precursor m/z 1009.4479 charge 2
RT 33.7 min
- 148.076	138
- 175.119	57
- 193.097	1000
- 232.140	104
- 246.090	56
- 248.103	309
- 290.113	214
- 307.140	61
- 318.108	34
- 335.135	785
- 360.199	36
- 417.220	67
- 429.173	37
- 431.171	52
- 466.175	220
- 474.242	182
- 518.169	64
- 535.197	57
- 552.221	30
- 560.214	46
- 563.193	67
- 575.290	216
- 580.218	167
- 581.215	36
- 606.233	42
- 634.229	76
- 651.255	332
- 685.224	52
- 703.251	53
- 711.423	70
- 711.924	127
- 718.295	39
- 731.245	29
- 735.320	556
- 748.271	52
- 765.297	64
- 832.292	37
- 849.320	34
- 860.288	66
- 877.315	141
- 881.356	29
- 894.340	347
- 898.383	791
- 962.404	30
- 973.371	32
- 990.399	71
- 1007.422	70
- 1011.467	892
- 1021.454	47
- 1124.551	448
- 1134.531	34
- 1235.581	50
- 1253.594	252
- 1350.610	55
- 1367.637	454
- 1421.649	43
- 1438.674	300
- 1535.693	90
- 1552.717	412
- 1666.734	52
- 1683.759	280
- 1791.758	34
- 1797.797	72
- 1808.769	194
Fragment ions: 175.119: y1 +R, 232.140: y2 +G, 360.199: y3 +Q, 417.220: y4 +G, 474.242: y5 +G, 575.290: y6 +T, 735.320: y7 +C[Carbamidomethyl], 898.383: y8 +Y, 1011.467: y9 +L, 1124.551: y10 +I, 1253.594: y11 +E, 1367.637: y12 +N, 1438.674: y13 +A, 1552.717: y14 +N, 1683.759: y15 +M, 1797.797: y16 +N, 335.135: b2 +[Carbamidomethyl]-YN, 466.175: b3 +M, 580.218: b4 +N, 651.255: b5 +A, 765.297: b6 +N, 894.340: b7 +E, 1007.422: b8 +I, 718.295: y7-NH3, 881.356: y8-NH3, 1235.581: y11-H2O, 1350.610: y12-NH3, 1421.649: y13-NH3, 1535.693: y14-NH3, 1666.734: y15-NH3, 318.108: b2-NH3, 563.193: b4-NH3, 634.229: b5-NH3, 748.271: b6-NH3, 877.315: b7-NH3, 990.399: b8-NH3, 193.097: a1, 307.140: a2, 552.221: a4, 246.090: int NM, 429.173: int NANE, 431.171: int NMNA
Putative IDs:
#1 [Carbamidomethyl]-YNMNANEILYC[Carbamidomethyl]TGGQGR (0.35)
#2 something unlisted (0.65)
Precursor neutral mass: 2016.881 Da

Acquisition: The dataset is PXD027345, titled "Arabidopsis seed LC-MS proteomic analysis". Sample from Arabidopsis thaliana. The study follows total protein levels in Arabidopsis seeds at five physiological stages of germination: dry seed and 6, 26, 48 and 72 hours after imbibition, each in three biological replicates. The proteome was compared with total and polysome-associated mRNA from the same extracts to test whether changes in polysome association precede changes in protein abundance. Recorded for this sample: strain: Columbia-0; material: germinating seeds; genotype: wild type; extract: total protein, chloroform/methanol precipitation, tryptic digest. The peptides come from proteins digested with trypsin. Which instrument and fragmentation? Q Exactive HF and HCD.